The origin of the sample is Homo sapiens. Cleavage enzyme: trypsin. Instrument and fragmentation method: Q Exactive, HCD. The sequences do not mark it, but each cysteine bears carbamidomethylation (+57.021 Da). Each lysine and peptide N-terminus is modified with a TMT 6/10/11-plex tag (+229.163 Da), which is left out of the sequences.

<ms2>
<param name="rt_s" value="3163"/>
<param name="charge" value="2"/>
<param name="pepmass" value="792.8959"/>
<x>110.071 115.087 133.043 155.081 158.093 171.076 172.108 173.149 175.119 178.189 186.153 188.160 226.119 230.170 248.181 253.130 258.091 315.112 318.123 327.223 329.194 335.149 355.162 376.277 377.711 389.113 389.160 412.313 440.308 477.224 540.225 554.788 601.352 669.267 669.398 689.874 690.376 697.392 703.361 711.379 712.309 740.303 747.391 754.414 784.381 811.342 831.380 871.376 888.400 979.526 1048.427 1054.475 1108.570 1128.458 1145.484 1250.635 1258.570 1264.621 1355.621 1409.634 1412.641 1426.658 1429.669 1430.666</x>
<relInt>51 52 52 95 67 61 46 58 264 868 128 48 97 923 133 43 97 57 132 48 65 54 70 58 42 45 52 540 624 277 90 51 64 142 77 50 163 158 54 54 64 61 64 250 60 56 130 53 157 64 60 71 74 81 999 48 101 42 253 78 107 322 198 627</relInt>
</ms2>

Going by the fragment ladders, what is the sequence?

A precursor at m/z 792.8959 with charge 2+ means a neutral mass of 1583.777 Da.

Take water plus a proton (19.018) as the start and read the y series from the C-terminus:
y1 175.119: +156.101 = R
y2 335.149: +160.030 = C(+57.02)
y4 477.224: +142.075 = a gap consistent with A + A
y? 831.380: +354.156 = an unassigned stretch
y? 888.400: +57.020 = G
y? 1048.427: +160.027 = C(+57.02)
y? 1145.484: +97.057 = P
y? 1258.570: +113.086 = L/I
What remains between the final y ion and the whole peptide (MH+)? 326.21 = P with the terminal +229.16

b series, read from the N-terminus, beginning at a proton (1.007):
b1 327.223: +326.216 = P with the terminal +229.16
b2 440.308: +113.085 = L/I
b4 697.392: +257.084 = a gap that may be C(+57.02) + P, or E + Q (this step gives no order)
b5 754.414: +57.022 = G
b7 979.526: +225.112 = a gap that may be P + Q (this step gives no order)
b8 1108.570: +129.044 = E
b10 1250.635: +142.065 = a gap consistent with A + A
Gap from the last b ion to MH+ - H2O: 316.14 = a gap that may be C(+57.02) + R (this step gives no order)

These steps get as far as PLPCG[225.112 Da]E[142.065 Da]CR, leaving the gaps open. I and L are not distinguished.

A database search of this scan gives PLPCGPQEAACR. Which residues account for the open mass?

225.112 = PQ (calculated 225.111)
142.065 = AA (calculated 142.074)
Total: 1583.775 Da calculated, 1583.777 Da from the precursor.

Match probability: 0.99
Labelled peaks: immonium C(cam) = 133.043, int(GP) = 155.081, y(1)-NH3 = 158.093, y(1) = 175.119, int(PQ) = 226.119, tag ion = 230.170, int(PC) = 258.091, int(PCG) = 315.112, y(2)-NH3 = 318.123, b(1) = 327.223, y(2) = 335.149, int(PQE) = 355.162, y(3)-NH3 = 389.160, a(2) = 412.313, b(2) = 440.308, y(4) = 477.224, int(PCGPQ) = 540.225, int(PCGPQE) = 669.267, a(4) = 669.398, b(4) = 697.392, b(5) = 754.414, prec-NH3^2+ = 784.381, y(7) = 831.380, y(8)-NH3 = 871.376, y(8) = 888.400, b(7) = 979.526, y(9) = 1048.427, b(8) = 1108.570, y(10)-NH3 = 1128.458, y(10) = 1145.484, b(10) = 1250.635, y(11) = 1258.570